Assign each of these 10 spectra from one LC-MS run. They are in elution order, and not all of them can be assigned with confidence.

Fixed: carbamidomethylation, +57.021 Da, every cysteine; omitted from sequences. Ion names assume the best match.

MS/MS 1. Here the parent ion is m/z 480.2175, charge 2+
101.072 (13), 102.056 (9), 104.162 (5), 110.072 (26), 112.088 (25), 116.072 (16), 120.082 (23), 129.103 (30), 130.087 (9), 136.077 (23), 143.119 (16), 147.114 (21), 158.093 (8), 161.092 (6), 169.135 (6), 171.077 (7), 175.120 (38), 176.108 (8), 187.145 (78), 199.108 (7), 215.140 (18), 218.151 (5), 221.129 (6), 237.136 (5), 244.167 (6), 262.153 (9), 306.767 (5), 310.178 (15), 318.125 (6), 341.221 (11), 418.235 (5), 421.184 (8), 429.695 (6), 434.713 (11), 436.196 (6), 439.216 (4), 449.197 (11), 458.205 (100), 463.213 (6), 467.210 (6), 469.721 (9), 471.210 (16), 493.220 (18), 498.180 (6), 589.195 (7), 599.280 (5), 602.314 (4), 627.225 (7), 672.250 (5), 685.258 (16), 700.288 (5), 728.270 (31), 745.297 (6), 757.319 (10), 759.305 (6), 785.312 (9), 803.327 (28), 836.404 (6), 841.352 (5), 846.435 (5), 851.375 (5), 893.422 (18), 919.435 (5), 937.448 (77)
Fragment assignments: y1 +R = 175.120, y4 +ASC = 493.220, y6 +TE[Cation:Na] = 745.297, y7^2+ +L = 429.695, b2 +TL = 215.140, b4 +TE[Cation:Na] = 467.210, b7 +ASC = 785.312, y1-NH3 = 158.093, y2-NH3 = 318.125, y5-NH3 = 627.225, y6-NH3 = 728.270, y7-NH3 = 841.352, y7-NH3^2+ = 421.184, b4-H2O = 449.197, a2 = 187.145, a4 = 439.216, a7 = 757.319, precursor-H2O^2+ = 471.210, imm. R-NH3 = 112.088
Candidate: TLTEASCR and a sodium ion in place of a proton (+21.982 Da), position not fixed by the fragments (90%)
Taxon: Candida albicans

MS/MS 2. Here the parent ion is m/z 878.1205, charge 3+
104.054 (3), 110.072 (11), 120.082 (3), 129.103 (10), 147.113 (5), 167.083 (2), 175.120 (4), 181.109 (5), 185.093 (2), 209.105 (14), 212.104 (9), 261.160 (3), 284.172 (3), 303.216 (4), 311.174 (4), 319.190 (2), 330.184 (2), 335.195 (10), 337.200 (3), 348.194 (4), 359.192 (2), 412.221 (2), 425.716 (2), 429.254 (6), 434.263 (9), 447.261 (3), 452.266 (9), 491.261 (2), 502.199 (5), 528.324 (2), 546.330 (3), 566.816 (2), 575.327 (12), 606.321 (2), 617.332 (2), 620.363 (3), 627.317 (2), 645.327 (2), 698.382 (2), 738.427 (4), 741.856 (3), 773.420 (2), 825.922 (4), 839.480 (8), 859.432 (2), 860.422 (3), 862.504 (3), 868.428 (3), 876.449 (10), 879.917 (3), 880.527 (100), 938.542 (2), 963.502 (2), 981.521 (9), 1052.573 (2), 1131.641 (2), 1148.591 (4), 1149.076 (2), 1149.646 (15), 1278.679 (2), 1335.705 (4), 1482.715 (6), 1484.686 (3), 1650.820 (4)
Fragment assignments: y1 +K = 147.113, y2 +H = 284.172, y4 +PA = 452.266, y7 +GTK = 738.427, y8 +T = 839.480, y9 +V = 938.542, y10 +N = 1052.573, y11 +P = 1149.646, y11^2+ = 575.327, y12 +E = 1278.679, y13 +G = 1335.705, y16 +PSM = 1650.820, y16^2+ = 825.922, b2 +HA = 209.105, b3 +K = 337.200, b8 = 868.428, b9 +L = 981.521, b9^2+ = 491.261, b14 = 1482.715, b14^2+ = 741.856, y1-H2O = 129.103, y11-H2O = 1131.641, y11-NH3^2+ = 566.816, b3-H2O = 319.190, b8-H2O^2+ = 425.716, b9-H2O = 963.502, b11-NH3 = 1148.591, a2 = 181.109, int PNV = 311.174, int VTGT = 359.192, int PNVT = 412.221, int PSMGE = 502.199, int PFEGTL = 645.327, imm. M = 104.054, imm. H = 110.072, imm. F = 120.082
Candidate: HAKPFEGTLPSMGEPNVTGTKPAHK with an M+1 precursor (99%)
Taxon: Candida albicans

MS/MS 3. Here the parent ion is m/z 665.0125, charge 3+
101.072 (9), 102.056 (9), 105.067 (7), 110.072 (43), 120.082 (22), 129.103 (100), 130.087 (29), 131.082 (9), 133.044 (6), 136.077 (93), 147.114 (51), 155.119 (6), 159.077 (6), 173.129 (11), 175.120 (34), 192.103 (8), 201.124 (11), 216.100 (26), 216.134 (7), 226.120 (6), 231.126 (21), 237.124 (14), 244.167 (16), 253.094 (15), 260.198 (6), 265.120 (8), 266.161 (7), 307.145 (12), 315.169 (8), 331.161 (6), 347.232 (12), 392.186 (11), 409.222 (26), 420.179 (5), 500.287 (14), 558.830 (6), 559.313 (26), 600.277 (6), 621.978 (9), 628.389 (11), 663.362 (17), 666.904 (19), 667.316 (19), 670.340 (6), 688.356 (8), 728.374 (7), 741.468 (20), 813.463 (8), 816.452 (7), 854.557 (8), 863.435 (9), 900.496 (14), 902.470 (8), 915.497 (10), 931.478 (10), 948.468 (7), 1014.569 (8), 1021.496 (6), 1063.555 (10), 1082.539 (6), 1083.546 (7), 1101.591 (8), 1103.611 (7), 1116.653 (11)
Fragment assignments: y1 +K = 147.114, y2 +I = 260.198, y3 +S = 347.232, y5 +PD = 559.313, y6 +E = 688.356, y7 +K = 816.452, y8 +D = 931.478, y10 +GL = 1101.591, y16^3+ = 621.978, b2 +KH = 266.161, b6 = 728.374, b8 +YG = 948.468, y1-H2O = 129.103, y1-NH3 = 130.087, y6-H2O = 670.340, int DLY = 392.186, imm. E = 102.056, imm. H = 110.072, imm. Y = 136.077
Candidate: KHDLYAYGLDKEPDSIK with an M+1 precursor (99%)
Taxon: Candida albicans

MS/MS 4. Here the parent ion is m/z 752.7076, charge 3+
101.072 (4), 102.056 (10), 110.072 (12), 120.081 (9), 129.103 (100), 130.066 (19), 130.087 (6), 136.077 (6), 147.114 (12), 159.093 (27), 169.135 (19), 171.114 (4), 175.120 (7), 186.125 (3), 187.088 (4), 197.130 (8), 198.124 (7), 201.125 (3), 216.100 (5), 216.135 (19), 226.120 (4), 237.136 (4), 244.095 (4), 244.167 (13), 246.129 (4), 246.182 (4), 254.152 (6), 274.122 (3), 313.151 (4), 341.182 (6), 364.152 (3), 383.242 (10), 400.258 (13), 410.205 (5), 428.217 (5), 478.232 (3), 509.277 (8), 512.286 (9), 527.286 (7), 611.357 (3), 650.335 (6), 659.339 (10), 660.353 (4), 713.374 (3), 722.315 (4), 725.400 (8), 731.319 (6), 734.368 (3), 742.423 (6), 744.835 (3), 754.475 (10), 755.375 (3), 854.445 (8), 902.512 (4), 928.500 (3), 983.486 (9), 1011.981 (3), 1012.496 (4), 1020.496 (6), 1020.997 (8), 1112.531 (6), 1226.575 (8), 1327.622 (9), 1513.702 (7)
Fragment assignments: y1 +K = 147.114, y2 +V = 246.182, y3 +H = 383.242, y4 +E = 512.286, y5 +V = 611.357, y6 +N = 725.400, y7 +E = 854.445, y8 +E = 983.486, y9 +E = 1112.531, y10 +N = 1226.575, y11 +T = 1327.622, y12 +W = 1513.702, y18^2+ = 1020.496, b2 +SK = 216.135, b9 = 928.500, y1-H2O = 129.103, y1-NH3 = 130.087, y18-NH3^2+ = 1011.981, b2-H2O = 198.124, int PVG = 254.152, int PVGS = 341.182, int PVGSS = 428.217, int PVGSSV = 527.286, imm. E = 102.056, imm. H = 110.072, imm. W = 159.093, y18^2+ isotope = 1020.997
Candidate: SKPVGSSVWTNEEENVEHVK with an M+1 precursor (99%)
Taxon: Candida albicans

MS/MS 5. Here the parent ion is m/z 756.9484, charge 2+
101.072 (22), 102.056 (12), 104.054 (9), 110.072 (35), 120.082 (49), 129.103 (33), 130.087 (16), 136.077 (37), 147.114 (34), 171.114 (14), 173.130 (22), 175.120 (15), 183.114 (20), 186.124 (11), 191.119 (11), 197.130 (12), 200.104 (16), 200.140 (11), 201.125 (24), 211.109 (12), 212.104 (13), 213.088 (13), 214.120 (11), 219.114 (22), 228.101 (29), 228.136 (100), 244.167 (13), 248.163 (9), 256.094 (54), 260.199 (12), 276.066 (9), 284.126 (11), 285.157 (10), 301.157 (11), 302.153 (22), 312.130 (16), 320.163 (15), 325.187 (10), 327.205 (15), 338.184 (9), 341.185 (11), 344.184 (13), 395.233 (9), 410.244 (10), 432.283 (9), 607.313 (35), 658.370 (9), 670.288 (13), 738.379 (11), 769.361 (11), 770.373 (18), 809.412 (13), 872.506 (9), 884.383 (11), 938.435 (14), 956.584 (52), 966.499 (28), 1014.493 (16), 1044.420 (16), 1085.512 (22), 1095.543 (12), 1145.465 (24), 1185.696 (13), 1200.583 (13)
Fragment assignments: y1 +K = 147.114, y2 +I = 260.199, y4 +AT = 432.283, y9 = 956.584, y11 +TQ = 1185.696, b2 +IN = 228.136, b3 +V = 327.205, y1-H2O = 129.103, y1-NH3 = 130.087, b2-NH3 = 211.109, b4-H2O = 410.244, a2 = 200.140, int PNL = 325.187, imm. Q = 101.072
Candidate: INVTQPNLSIATIK with an M+1 precursor (90%)
Taxon: Candida albicans

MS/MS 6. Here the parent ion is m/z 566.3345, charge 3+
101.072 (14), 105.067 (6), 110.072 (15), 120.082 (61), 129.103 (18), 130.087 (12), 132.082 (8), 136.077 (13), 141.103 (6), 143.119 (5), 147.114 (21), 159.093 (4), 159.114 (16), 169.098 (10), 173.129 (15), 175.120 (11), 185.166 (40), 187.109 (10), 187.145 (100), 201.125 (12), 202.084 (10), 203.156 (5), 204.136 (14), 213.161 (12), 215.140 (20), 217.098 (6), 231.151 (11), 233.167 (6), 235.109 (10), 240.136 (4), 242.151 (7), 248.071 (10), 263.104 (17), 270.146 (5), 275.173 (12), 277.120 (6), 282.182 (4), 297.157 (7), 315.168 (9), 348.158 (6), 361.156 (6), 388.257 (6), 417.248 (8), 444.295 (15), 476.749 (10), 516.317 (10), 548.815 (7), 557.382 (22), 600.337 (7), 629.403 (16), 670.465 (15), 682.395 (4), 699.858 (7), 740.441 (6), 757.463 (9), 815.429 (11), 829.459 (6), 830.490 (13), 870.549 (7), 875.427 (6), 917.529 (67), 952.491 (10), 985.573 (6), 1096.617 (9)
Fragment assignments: y1 +K = 147.114, y6 = 682.395, y7 +F = 829.459, y10 +PAV = 1096.617, y10^2+ = 548.815, b2 +LV = 213.161, y1-H2O = 129.103, y1-NH3 = 130.087, a2 = 185.166, int APA = 240.136, int IAP = 282.182, int NSI-H2O = 297.157, int NSI = 315.168, imm. H = 110.072, imm. F = 120.082
Candidate: LVNSIAPAVFGHEVIK with an M+3 precursor (70%)

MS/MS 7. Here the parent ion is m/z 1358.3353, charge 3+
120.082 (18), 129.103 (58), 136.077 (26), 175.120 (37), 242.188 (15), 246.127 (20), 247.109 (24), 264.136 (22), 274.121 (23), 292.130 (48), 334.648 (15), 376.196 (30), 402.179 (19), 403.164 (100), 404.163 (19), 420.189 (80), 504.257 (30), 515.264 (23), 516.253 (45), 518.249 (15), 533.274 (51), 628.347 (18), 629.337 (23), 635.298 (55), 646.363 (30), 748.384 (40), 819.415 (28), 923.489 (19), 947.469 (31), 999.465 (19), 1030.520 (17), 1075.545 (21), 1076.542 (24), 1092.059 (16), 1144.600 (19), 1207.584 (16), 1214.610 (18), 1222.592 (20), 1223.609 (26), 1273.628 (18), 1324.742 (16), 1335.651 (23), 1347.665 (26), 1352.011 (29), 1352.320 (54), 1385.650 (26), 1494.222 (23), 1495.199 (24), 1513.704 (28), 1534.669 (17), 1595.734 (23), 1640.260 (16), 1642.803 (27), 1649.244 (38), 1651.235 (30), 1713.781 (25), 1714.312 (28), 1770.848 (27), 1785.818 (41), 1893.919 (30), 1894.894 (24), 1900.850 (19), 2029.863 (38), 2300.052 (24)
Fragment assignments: y1 +R = 175.120, y3 +SN = 376.196, y4 +Q = 504.257, y5 +M = 635.298, y6 +L = 748.384, y7 +A = 819.415, y8 +Q = 947.469, y9 +Q = 1075.545, y10 +F = 1222.592, y11 +Y = 1385.650, y12 +Q = 1513.704, y15 +GSQ = 1785.818, y16 +D = 1900.850, y17 +E = 2029.863, y29^2+ = 1649.244, b2 +QY = 292.130, b3 +Q = 420.189, b4 +I = 533.274, b5 +I = 646.363, b11 = 1273.628, y29-H2O^2+ = 1640.260, b2-H2O = 274.121, b3-H2O = 402.179, b3-NH3 = 403.164, b4-H2O = 515.264, b4-NH3 = 516.253, b5-H2O = 628.347, b5-NH3 = 629.337, a2 = 264.136, precursor-NH3^3+ = 1352.011, int IK = 242.188, imm. F = 120.082, imm. Y = 136.077, y9 isotope = 1076.542
Candidate: QYQIIKPDATDEEIKAVVEDGSQQYFQQALMQSNR with an M+2 precursor (85%); or QYQIIKPDATDEEIKAVVEDGSQ[Deamidated]QYFQQALMQSNR with an M+1 precursor (10%)
The 1 Da shift has two readings: isotope or deamidation.
Taxon: Candida albicans

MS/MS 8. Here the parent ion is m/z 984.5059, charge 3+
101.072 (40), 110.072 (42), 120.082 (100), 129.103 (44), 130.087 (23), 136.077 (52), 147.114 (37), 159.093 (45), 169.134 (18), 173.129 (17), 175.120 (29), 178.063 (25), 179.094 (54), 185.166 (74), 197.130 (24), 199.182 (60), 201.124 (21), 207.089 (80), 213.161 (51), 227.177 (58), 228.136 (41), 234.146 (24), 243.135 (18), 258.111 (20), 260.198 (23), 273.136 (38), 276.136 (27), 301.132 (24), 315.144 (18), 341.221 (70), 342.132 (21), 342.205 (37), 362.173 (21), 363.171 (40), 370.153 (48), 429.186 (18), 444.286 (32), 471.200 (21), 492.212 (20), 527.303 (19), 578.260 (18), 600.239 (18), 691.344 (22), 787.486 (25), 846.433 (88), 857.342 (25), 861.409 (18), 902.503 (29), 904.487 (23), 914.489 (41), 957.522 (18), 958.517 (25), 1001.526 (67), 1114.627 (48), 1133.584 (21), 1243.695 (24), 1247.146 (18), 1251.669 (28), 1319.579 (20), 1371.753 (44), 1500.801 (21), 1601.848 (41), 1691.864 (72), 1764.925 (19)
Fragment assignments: y1 +K = 147.114, y2 +I = 260.198, y8 = 914.489, y9 +S = 1001.526, y11 +HL = 1251.669, y15 = 1691.864, y15^2+ = 846.433, b2 +IL = 227.177, b3 +N = 341.221, b4 +W = 527.303, y1-H2O = 129.103, y1-NH3 = 130.087, a2 = 199.182, int PED = 342.132, int DLI = 342.205, int SFQ = 363.171, int QESF = 492.212, int PEDVH = 578.260, int PEDVHL = 691.344, imm. Q = 101.072, imm. H = 110.072, imm. F = 120.082, imm. W = 159.093
Candidate: ILNWQESFQIPEDVHLSPEAEDLIK with an M+1 precursor (90%)
Taxon: Candida albicans

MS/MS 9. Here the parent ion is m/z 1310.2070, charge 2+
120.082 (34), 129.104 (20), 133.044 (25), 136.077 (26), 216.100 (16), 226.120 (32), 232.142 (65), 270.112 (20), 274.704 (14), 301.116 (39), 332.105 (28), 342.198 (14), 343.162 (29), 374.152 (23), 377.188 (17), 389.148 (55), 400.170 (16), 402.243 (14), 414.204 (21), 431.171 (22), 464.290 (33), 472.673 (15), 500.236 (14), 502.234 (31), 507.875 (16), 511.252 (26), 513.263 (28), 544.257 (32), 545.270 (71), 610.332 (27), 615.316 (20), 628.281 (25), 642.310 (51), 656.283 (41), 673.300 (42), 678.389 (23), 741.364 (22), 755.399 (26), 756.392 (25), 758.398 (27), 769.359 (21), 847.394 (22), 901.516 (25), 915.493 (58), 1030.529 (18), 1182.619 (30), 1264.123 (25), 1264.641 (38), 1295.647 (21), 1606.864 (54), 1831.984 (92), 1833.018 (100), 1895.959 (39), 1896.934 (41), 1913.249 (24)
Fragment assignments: y4 = 464.290, y6 +VD = 678.389, y10 = 1182.619, y14 = 1606.864, y16 +PQ = 1831.984, b5 = 544.257, b6 +E = 673.300, y1-H2O = 129.104, b6-NH3 = 656.283, b7-NH3 = 769.359, int GCN = 332.105, int NVE = 343.162, int CNV = 374.152, int GCNV = 431.171, imm. F = 120.082, imm. C(cam) = 133.044, imm. Y = 136.077
Candidate: LGCNVEIPQPTLINNYLVDGFIK with an M+2 precursor (90%)
Taxon: Candida albicans

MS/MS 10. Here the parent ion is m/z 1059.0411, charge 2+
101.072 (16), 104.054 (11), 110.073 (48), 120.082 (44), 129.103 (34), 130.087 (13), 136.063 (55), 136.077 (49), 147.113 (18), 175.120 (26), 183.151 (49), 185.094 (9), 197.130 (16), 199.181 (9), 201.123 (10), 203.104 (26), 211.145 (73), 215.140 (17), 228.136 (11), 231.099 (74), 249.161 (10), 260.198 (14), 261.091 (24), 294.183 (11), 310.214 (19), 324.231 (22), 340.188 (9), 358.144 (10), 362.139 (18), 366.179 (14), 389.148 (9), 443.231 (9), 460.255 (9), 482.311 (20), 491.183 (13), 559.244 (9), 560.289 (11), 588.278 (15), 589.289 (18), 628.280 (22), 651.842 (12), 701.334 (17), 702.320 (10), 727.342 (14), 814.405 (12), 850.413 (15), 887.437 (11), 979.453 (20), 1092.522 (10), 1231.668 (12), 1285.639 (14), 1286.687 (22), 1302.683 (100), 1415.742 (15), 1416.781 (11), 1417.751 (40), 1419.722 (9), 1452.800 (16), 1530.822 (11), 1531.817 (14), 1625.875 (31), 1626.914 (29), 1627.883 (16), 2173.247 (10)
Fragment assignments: y1 +K = 147.113, y4 +QQG = 460.255, y5 +E = 589.289, y7 +NF = 850.413, y8 +E = 979.453, y9 +I = 1092.522, y11 +PL = 1302.683, y11^2+ = 651.842, y12 +L = 1415.742, b2 +TE = 231.099, b3 +M = 362.139, b4 +E = 491.183, b7 +PLL = 814.405, y1-H2O = 129.103, y1-NH3 = 130.087, y4-NH3 = 443.231, y11-NH3 = 1285.639, a2 = 203.104, int PLL = 324.231, int EPL = 340.188, int MEP = 358.144, imm. Q = 101.072, imm. M = 104.054, imm. F = 120.082
Candidate: TEMEPLLPLIENFEQQGK with an M+1 precursor (99%)
Taxon: Candida albicans

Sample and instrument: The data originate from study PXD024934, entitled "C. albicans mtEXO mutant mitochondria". The biological material was derived from Candida albicans. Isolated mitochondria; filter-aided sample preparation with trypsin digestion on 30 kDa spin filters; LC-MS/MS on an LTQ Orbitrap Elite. The sample: material: isolated mitochondria; extract: FASP trypsin digest. Digest: trypsin. Note that the data were acquired on LTQ Orbitrap Elite with HCD fragmentation.